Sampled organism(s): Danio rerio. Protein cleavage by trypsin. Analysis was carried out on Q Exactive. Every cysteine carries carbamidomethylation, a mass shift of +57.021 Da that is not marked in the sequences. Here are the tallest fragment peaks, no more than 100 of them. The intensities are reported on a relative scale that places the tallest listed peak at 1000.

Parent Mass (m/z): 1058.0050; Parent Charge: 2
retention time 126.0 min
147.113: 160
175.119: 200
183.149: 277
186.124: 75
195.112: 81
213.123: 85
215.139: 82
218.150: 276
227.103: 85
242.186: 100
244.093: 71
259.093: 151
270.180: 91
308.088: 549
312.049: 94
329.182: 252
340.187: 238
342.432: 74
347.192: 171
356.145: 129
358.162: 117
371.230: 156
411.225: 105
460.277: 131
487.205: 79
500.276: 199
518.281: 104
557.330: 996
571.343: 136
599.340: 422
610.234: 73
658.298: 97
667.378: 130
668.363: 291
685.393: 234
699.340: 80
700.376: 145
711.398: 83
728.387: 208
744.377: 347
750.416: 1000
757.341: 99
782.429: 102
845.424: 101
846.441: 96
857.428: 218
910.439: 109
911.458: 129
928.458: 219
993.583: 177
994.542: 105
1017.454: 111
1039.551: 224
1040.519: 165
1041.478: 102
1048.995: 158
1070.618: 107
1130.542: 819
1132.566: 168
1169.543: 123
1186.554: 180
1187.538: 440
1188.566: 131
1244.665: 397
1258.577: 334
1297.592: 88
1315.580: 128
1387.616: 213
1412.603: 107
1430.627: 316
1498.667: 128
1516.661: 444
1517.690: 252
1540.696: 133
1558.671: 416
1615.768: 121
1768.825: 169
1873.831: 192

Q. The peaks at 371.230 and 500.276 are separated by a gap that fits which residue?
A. Here the gap is 129.046, a match for glutamate (E) with its residue mass of 129.043.

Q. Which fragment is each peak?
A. 147.113 y1 | 218.150 y2 | 347.192 y3 | 460.277 y4 | 557.330 y5 | 685.393 y6 | 1187.538 y10 | 1258.577 y11 | 1387.616 y12 | 1516.661 y13 | 1873.831 y16 | 242.186 b2 | 371.230 b3 | 500.276 b4 | 599.340 b5 | 728.387 b6 | 857.428 b7 | 928.458 b8 | 1186.554 b10 | 1315.580 b11 | 658.298 b11^2+ | 1430.627 b12 | 1558.671 b13 | 1768.825 b15 | 329.182 y3-H2O | 667.378 y6-H2O | 668.363 y6-NH3 | 911.458 y8-H2O | 1041.478 y9-NH3 | 1498.667 y13-H2O | 910.439 b8-H2O | 1169.543 b10-NH3 | 1297.592 b11-H2O | 1412.603 b12-H2O | 571.343 a5 | 1048.995 p-H2O^2+ | 244.093 internal-DQ | 259.093 internal-EE | 340.187 internal-PIE | 358.162 internal-EEV | 411.225 internal-PIEA | 487.205 internal-EEVE

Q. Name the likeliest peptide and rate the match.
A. KIEEVEEAEEEDQPIEAK (99%)

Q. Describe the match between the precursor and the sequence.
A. The error is +2.4 ppm, given a calculated m/z of 1058.0024.

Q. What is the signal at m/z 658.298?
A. What appears at m/z 658.298 is b11^2+, namely the first 11 residues (KIEEVEEAEEE), charge 2+.